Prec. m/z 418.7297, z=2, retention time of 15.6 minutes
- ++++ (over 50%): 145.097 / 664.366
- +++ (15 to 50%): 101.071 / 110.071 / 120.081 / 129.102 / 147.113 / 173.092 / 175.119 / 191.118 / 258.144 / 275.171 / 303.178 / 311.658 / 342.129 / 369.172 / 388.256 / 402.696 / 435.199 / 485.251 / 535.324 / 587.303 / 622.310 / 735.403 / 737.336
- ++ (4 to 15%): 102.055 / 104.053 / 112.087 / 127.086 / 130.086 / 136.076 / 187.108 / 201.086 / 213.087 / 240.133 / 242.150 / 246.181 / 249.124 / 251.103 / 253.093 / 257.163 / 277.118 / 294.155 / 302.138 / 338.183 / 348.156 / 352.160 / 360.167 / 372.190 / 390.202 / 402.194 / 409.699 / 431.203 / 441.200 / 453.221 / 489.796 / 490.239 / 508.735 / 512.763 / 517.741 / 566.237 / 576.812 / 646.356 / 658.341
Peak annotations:
y1 147.11
y2 275.17
y3 388.26
y4 535.32
y5 664.37
y6 735.40
b2 173.09
b3 302.14
y1-18 129.10
y1-17 130.09
y2-18 257.16
y2-17 258.14
y5-18 646.36
a2 145.10
internal-AEF 348.16
internal-EFL-18 372.19
internal-EFL 390.20
Imm-Q 101.07
Imm-E 102.06
Imm-F 120.08
Candidate sequences:
1. TAEFLQK (99%)
PTMs: none
Molecular formula: C38H61N9O12
Calculated monoisotopic mass: 835.4440 Da
Explained intensity: 47%
Cleavages seen: 6 of 6
Taxon: Akkermansia muciniphila
Neutral mass: 835.445 Da

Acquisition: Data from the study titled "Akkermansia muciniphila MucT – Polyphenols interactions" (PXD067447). Taxon: Akkermansia muciniphila ATCC BAA-835. Sample conditions: strain: MucT (ATCC BAA-835); material: cells; medium: basal medium; treatment: vehicle control; time: 21 h. Proteolysis: trypsin. The instrument was Orbitrap Exploris 480, and the fragmentation method was HCD.